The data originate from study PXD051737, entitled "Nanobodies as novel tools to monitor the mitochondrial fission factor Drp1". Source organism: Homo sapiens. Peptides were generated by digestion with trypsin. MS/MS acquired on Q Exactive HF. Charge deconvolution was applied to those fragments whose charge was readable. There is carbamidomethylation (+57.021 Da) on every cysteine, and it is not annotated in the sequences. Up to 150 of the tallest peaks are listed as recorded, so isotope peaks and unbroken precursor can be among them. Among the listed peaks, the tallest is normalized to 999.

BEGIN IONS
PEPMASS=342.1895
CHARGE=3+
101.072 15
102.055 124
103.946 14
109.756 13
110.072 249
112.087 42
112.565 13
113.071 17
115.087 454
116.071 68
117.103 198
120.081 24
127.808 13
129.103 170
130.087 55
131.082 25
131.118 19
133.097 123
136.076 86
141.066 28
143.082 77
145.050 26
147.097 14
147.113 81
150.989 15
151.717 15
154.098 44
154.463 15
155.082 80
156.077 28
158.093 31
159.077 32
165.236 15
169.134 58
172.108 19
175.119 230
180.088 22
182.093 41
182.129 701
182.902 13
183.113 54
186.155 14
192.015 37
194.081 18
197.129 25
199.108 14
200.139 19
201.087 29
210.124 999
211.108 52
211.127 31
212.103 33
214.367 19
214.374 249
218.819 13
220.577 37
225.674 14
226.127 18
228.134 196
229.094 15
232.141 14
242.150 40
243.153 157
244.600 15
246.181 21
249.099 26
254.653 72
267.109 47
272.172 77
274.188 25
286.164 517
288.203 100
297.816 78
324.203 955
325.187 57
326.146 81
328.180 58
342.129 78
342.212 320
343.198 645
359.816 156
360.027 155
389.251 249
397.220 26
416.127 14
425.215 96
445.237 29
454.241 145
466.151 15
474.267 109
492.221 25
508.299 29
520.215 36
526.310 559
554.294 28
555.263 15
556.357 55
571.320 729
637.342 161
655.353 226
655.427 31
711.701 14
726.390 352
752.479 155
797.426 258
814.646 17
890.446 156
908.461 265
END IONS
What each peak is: 210.12 [b2-H2O], 526.31 [y4], 726.39 [y6], 908.46 [y8-NH3], 797.43 [y7], 110.07 [imm(H)], 389.25 [y3], 175.12 [y1], 655.35 [y5], 228.13 [b2], 637.34 [y5-H2O], 454.24 [y8-H2O 2+], 102.06 [imm(E)], 288.20 [y2], 254.65 [y4-H2O 2+], 328.18 [y5 2+], 211.11 [b2-NH3], 112.09 [imm(R-NH3)], 211.13 [b2-H2O iso1], 158.09 [y1-NH3], 508.30 [y4-H2O], 200.14 [a2], 101.07 [imm(Q)]
Plausible peptides:
1. VQAAEHTLR, confident
Bond coverage: 7 of 8
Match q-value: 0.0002
Protein: Ubiquitin-like modifier-activating enzyme 5 (UBA5, Q9GZZ9)
Residues: 128-136
Observed mass: 1023.547 Da
Stretches of unproven order: V1-Q2